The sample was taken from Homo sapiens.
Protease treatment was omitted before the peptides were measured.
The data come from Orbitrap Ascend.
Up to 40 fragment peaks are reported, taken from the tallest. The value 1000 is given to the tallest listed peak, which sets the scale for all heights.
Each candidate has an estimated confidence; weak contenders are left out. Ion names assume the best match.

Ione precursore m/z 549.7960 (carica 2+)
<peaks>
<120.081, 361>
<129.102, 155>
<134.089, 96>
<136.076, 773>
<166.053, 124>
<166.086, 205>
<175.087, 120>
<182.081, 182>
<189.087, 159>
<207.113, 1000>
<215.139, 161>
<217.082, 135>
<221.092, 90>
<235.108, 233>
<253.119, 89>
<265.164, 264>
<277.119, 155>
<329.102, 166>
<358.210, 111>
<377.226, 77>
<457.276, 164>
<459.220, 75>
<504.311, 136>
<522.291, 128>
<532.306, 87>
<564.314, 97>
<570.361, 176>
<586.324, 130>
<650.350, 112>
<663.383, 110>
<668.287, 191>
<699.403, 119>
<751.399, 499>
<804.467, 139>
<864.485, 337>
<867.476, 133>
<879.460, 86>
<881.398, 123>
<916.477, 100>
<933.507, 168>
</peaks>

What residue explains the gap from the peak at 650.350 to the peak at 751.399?
For a gap of 101.049, the match is threonine (T), with residue mass 101.048.

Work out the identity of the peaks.
y1 +F = 166.09, y4 +KVE = 522.29, y5 +Q = 650.35, y6 +T = 751.40, y7 +I = 864.49, b2 +AY = 235.11, b7 = 804.47, b8 +E = 933.51, y2-H2O = 277.12, b8-NH3 = 916.48, a2 = 207.11, IT internal = 215.14, TQK internal = 358.21, TQKV internal = 457.28, imm(F) = 120.08, imm(Y) = 136.08

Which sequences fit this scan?
1) AYITQKVEF, 99%

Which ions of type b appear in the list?
b2, b7 and b8.

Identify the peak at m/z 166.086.
You are looking at y1 at m/z 166.086, which corresponds to the last residue (F), charge 1+.

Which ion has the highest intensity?
m/z 207.113 = a2; the first 2 residues (AY), charge 1+, minus CO.